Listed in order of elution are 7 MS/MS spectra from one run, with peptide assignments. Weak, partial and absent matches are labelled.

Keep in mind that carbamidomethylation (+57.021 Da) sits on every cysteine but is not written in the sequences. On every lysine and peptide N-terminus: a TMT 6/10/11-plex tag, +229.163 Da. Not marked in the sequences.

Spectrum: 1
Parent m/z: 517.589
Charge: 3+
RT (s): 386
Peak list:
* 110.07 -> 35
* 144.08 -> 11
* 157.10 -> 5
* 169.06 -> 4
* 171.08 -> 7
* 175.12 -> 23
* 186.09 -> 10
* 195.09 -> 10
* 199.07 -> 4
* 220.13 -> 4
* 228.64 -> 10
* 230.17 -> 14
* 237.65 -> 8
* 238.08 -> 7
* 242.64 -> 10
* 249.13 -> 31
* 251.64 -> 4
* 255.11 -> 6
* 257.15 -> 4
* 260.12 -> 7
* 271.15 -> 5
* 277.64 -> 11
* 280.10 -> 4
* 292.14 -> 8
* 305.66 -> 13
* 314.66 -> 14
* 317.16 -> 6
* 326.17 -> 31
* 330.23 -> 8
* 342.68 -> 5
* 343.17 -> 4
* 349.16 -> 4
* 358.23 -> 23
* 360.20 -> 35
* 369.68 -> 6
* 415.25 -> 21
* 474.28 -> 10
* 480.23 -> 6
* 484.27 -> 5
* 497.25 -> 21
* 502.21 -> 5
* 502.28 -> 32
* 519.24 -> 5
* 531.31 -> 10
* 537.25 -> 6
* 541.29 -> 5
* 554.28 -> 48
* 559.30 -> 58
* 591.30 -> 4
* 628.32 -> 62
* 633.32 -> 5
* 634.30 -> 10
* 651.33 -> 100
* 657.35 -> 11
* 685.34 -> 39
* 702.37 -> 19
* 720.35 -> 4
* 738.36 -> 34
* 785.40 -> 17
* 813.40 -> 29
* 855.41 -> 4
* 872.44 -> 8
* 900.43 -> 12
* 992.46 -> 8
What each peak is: H immonium = 110.07, y1 = 175.12, int(GQ) = 186.09, int(GH) = 195.09, tag ion = 230.17, y4^2 = 249.13, int(S[Dehydrated]GQ) = 255.11, y5^2 = 277.64, int(PGH) = 292.14, y6^2 = 326.17, a1 = 330.23, y3-17 = 343.17, int(PGHG) = 349.16, b1 = 358.23, y3 = 360.20, y7^2 = 369.68, b2 = 415.25, a3 = 474.28, y4-17 = 480.23, b3-18 = 484.27, y4 = 497.25, b3 = 502.28, a4 = 531.31, y5-17 = 537.25, b4-18 = 541.29, y5 = 554.28, b4 = 559.30, b5 = 628.32, y6-17 = 634.30, y6 = 651.33, a6 = 657.35, b6 = 685.34, y7-18 = 720.35, y7 = 738.36, a7 = 785.40, b7 = 813.40, a8 = 872.44, b8 = 900.43, y10 = 992.46
Candidate sequences:
1. QGSGS[Dehydrated]GQSPGHGQR, probability 0.90
Molecular formula: C59[13C]4H100N23[15N]O22; Matched intensity: 82%; Cleavages seen: 12 of 13; Measured neutral mass: 1549.745 Da

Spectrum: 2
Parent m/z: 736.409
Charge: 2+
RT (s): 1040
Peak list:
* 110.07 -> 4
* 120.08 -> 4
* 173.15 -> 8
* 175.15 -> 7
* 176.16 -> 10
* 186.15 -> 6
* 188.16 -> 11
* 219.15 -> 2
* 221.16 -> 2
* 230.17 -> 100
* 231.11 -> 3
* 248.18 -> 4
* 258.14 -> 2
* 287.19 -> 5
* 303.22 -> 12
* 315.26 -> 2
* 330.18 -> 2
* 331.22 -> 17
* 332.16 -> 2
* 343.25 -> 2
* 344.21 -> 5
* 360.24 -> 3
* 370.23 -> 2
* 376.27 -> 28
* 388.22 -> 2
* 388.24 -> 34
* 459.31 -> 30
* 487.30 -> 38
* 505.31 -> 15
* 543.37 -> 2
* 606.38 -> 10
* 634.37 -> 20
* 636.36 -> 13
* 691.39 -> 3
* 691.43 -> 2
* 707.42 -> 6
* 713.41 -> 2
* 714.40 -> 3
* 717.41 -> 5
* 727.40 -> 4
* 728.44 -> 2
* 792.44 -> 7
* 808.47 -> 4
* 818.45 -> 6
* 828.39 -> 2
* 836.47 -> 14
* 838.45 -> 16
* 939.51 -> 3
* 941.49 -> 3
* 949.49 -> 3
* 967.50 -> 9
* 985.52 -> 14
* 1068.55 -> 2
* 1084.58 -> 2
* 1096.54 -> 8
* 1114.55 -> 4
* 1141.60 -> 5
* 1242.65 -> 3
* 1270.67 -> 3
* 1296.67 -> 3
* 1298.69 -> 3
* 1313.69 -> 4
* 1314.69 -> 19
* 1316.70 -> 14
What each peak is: F immonium = 120.08, tag ion = 230.17, a1 = 303.22, b1 = 331.22, a2 = 360.24, b2-18 = 370.23, y1 = 376.27, b2 = 388.24, a3 = 459.31, b3 = 487.30, y2 = 505.31, a4 = 606.38, b4 = 634.37, y3 = 636.36, b5-18 = 717.41, parent-18^2 = 727.40, a6 = 808.47, b6-18 = 818.45, b6 = 836.47, y5 = 838.45, a7 = 939.51, b7-18 = 949.49, b7 = 967.50, y6 = 985.52, a8 = 1068.55, y7 = 1084.58, b8 = 1096.54, y8 = 1141.60
Candidate sequences:
1. TGVFTTMEK, probability 0.99
Molecular formula: C60[13C]8H112N12[15N]2O19S; Matched intensity: 72%; Cleavages seen: 7 of 8; Measured neutral mass: 1470.803 Da

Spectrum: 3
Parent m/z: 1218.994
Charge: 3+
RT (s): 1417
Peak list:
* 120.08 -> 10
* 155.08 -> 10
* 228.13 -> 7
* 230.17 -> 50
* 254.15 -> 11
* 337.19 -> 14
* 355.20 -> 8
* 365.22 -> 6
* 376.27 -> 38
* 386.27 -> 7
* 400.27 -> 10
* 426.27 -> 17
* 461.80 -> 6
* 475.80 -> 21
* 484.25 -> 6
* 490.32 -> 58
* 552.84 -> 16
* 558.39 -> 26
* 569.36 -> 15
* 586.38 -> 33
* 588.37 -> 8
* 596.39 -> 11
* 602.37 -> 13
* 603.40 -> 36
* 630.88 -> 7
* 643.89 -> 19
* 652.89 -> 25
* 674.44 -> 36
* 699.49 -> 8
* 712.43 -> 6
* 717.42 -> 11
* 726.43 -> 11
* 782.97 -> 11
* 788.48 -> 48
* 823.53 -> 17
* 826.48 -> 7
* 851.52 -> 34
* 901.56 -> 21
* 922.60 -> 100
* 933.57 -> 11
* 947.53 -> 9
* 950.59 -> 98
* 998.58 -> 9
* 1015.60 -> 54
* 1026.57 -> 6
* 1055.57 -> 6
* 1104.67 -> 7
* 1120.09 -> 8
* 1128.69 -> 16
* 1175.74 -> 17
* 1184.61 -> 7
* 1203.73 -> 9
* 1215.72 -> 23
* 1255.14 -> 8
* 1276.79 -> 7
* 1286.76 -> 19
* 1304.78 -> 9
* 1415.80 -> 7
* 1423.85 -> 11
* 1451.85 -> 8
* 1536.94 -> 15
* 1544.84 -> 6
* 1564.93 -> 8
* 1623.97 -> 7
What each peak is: F immonium = 120.08, int(PG) = 155.08, int(IN) = 228.13, tag ion = 230.17, int(VPG) = 254.15, int(PGVT) = 355.20, int(VPPA) = 365.22, y1 = 376.27, b1 = 386.27, b6^2 = 426.27, b7^2 = 475.80, y2 = 490.32, b9^2 = 552.84, a3 = 558.39, b3-17 = 569.36, b3 = 586.38, b10^2 = 602.37, y3 = 603.40, b11^2 = 652.89, y4 = 674.44, b12-18^2 = 717.42, b12^2 = 726.43, b13^2 = 782.97, y5 = 788.48, a6 = 823.53, b14^2 = 826.48, b6 = 851.52, y6 = 901.56, a7 = 922.60, b7-17 = 933.57, b17^2 = 947.53, b7 = 950.59, y7-17 = 998.58, y7 = 1015.60, b19^2 = 1055.57, b9 = 1104.67, b20^2 = 1120.09, y8 = 1128.69, a10 = 1175.74, b21^2 = 1184.61, b10 = 1203.73, y9 = 1215.72, b23-17^2 = 1255.14, a11 = 1276.79, y10 = 1286.76, b11 = 1304.78, y11 = 1415.80, a12 = 1423.85, b12 = 1451.85, a13 = 1536.94, y12 = 1544.84, b13 = 1564.93
Candidate sequences:
1. RTVPPAVPGVTFLSGGQSEEEASINLNAINK with an M+1 precursor, probability 0.99
Molecular formula: C155[13C]8H267N41[15N]2O51; Matched intensity: 91%; Cleavages seen: 23 of 30; Measured neutral mass: 3653.960 Da (M+1 peak)

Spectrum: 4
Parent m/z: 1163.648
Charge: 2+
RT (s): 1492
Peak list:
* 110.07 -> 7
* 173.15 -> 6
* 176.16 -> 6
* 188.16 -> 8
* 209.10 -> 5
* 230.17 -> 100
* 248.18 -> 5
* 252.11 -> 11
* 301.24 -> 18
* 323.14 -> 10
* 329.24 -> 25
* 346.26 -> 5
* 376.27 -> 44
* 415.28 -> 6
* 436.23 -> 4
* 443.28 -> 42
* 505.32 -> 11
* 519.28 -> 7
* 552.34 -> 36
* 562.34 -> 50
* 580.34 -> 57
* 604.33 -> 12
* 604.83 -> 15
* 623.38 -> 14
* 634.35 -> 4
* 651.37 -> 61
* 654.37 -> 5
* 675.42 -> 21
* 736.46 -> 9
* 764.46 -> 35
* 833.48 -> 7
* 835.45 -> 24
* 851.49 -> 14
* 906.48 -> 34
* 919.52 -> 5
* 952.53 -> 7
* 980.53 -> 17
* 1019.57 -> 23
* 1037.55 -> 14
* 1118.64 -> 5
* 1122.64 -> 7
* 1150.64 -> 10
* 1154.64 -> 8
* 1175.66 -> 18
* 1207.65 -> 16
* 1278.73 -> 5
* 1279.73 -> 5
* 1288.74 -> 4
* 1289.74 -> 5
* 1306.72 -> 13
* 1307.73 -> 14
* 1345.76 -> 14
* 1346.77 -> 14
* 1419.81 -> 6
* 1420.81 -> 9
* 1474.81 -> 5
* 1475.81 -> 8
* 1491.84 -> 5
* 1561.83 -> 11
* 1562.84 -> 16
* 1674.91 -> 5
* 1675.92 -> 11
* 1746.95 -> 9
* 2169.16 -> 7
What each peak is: H immonium = 110.07, int(HA) = 209.10, tag ion = 230.17, int(NH) = 252.11, a1 = 301.24, int(NHA) = 323.14, b1 = 329.24, y1 = 376.27, a2 = 415.28, int(NHAL) = 436.23, b2 = 443.28, y2 = 505.32, a3 = 552.34, y3 = 562.34, b3 = 580.34, b10^2 = 604.33, b10^2 isotope = 604.83, a4 = 623.38, b4-17 = 634.35, b4 = 651.37, y4 = 675.42, a5 = 736.46, b5 = 764.46, b6-18 = 833.48, y5 = 835.45, b6 = 851.49, y6 = 906.48, a7 = 952.53, b7 = 980.53, y7 = 1019.57, b8 = 1037.55, y8 = 1118.64, a9 = 1122.64, b9 = 1150.64, y9 = 1175.66, b10 = 1207.65, a11 = 1278.73, a11 isotope = 1279.73, y10 = 1288.74, y10 isotope = 1289.74, b11 = 1306.72, b11 isotope = 1307.73, y11 = 1345.76, y11 isotope = 1346.77, b12 = 1419.81, b12 isotope = 1420.81, y12 = 1474.81, y12 isotope = 1475.81, y13 = 1561.83, y13 isotope = 1562.84, y14 = 1674.91, y14 isotope = 1675.92
Candidate sequences:
1. VNHALSEGLGVIACIGEK with an M+1 precursor, probability 0.99
Molecular formula: C96[13C]8H175N25[15N]2O30S; Matched intensity: 93%; Cleavages seen: 17 of 17; Measured neutral mass: 2325.281 Da (M+1 peak)

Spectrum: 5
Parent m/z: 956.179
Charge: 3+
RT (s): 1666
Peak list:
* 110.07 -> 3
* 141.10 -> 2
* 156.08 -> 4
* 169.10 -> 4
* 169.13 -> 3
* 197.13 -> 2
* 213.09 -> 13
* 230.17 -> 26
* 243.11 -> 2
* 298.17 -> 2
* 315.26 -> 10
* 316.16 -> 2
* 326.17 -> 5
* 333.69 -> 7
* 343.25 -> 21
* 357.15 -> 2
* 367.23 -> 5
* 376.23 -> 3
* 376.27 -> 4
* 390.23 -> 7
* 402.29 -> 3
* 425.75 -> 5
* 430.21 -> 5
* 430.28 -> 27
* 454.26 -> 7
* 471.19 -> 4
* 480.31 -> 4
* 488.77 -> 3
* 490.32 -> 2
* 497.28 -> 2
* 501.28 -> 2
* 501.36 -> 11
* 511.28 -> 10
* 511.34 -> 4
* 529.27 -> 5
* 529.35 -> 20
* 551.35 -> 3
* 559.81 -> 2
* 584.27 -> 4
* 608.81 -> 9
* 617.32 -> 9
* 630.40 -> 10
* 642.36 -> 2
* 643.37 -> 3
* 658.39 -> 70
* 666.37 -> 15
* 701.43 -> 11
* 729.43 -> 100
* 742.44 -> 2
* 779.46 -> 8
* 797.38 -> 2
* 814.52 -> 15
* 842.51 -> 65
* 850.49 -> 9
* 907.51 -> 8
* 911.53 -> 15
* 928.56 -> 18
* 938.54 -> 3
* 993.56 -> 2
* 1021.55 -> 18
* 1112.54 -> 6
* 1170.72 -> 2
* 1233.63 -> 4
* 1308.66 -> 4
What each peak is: H immonium = 110.07, y1 = 156.08, tag ion = 230.17, y2 = 243.11, int(PAF) = 316.16, int(PDL) = 326.17, b4^2 = 333.69, y4 = 357.15, b1 = 367.23, b5^2 = 390.23, b6^2 = 425.75, int(PAFN) = 430.21, b7^2 = 454.26, y5 = 471.19, b2 = 480.31, b8^2 = 511.28, int(PAFNV) = 529.27, b3 = 551.35, b9^2 = 559.81, y6 = 584.27, b10-17^2 = 608.81, b10^2 = 617.32, int(PAFNVI) = 642.36, b4 = 666.37, b5 = 779.46, y8 = 797.38, b6 = 850.49, b7 = 907.51, a8 = 993.56, b8 = 1021.55, y11 = 1112.54, b10 = 1233.63, y13 = 1308.66
Candidate sequences:
1. HIADLAGNPDLVLPVPAFNVINGGSH, probability 0.99
Molecular formula: C127[13C]4H205N34[15N]O37; Matched intensity: 31%; Cleavages seen: 18 of 25; Measured neutral mass: 2865.515 Da

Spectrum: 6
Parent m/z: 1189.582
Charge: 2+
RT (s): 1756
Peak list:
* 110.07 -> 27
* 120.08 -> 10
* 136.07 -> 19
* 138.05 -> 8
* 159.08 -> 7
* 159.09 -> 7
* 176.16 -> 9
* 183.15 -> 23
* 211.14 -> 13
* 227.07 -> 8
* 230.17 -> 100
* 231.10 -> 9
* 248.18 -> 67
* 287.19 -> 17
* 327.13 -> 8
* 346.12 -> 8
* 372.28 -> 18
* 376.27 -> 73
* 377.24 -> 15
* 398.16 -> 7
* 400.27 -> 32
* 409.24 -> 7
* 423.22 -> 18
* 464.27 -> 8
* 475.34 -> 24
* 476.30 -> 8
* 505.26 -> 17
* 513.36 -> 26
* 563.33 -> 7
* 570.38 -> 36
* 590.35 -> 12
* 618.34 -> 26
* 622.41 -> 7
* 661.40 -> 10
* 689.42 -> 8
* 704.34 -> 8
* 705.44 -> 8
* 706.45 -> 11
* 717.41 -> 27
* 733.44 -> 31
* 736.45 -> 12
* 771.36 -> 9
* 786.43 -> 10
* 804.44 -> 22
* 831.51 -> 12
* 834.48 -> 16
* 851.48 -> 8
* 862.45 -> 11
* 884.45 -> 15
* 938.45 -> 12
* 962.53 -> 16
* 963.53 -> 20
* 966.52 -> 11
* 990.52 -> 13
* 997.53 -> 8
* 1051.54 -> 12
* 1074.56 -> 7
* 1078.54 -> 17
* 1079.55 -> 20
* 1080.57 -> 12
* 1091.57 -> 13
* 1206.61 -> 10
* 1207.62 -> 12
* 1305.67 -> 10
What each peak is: Y immonium = 136.07, W immonium = 159.09, tag ion = 230.17, b1 = 287.19, b3 = 505.26, a4 = 590.35, b4 = 618.34, a5 = 689.42, b5 = 717.41, b6-18 = 786.43, b6 = 804.44, a7 = 962.53, b7 = 990.52, b8 = 1091.57
Candidate sequences:
1. GSMLVSWTPPLDNGGSPITGY, probability 0.65
Measured neutral mass: 2377.149 Da

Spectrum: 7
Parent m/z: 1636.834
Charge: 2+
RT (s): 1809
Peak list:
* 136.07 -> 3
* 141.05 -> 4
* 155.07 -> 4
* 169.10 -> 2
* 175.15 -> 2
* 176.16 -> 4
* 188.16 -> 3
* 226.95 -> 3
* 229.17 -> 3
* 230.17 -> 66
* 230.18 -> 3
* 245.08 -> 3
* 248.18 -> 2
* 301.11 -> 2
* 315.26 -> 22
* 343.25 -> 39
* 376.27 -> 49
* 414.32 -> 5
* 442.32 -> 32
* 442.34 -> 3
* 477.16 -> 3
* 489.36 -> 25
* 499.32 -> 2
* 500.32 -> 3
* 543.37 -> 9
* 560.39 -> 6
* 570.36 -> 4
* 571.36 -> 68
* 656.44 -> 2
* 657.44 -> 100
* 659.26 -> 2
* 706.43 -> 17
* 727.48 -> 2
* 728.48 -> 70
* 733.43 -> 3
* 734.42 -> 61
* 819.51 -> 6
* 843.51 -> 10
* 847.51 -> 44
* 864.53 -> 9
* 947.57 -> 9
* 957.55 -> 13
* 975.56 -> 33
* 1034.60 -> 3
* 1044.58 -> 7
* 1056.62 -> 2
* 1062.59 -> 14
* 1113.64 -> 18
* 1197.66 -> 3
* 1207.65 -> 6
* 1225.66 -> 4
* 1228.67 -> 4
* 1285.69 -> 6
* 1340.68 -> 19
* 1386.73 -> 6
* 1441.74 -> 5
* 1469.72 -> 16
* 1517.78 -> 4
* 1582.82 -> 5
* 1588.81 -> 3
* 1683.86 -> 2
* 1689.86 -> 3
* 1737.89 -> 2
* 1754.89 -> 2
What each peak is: Y immonium = 136.07, int(AP) = 169.10, tag ion = 230.17, int(DE) = 245.08, int(NDA) = 301.11, a1 = 315.26, b1 = 343.25, y1 = 376.27, a2 = 414.32, b2 = 442.32, y2 = 489.36, a3 = 543.37, y3 = 560.39, b3 = 571.36, y4 = 657.44, a4 = 706.43, y5 = 728.48, b4 = 734.42, a5 = 819.51, y6 = 843.51, b5 = 847.51, a6 = 947.57, y7 = 957.55, b6 = 975.56, a7 = 1034.60, b7-18 = 1044.58, y8 = 1056.62, b7 = 1062.59, y9 = 1113.64, a8 = 1197.66, b8-18 = 1207.65, b8 = 1225.66, y10 = 1228.67, y11 = 1285.69, b9 = 1340.68, y12 = 1386.73, a10 = 1441.74, b10 = 1469.72, y13 = 1517.78, b11 = 1582.82, y14 = 1588.81, b12 = 1683.86, y15 = 1689.86, b13 = 1754.89
Candidate sequences:
1. IVEYLQSYDEITAMTGDGVNDAPALK with an M+1 precursor, probability 0.99
Molecular formula: C139[13C]8H233N31[15N]2O48S; Matched intensity: 93%; Cleavages seen: 25 of 25; Measured neutral mass: 3271.653 Da (M+1 peak)

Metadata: They suggest casein labelled with tandem mass tags (TMT) and measured in four runs, possibly as a method or standard test. Proteolytic enzyme: trypsin. Note that fragmentation was by HCD.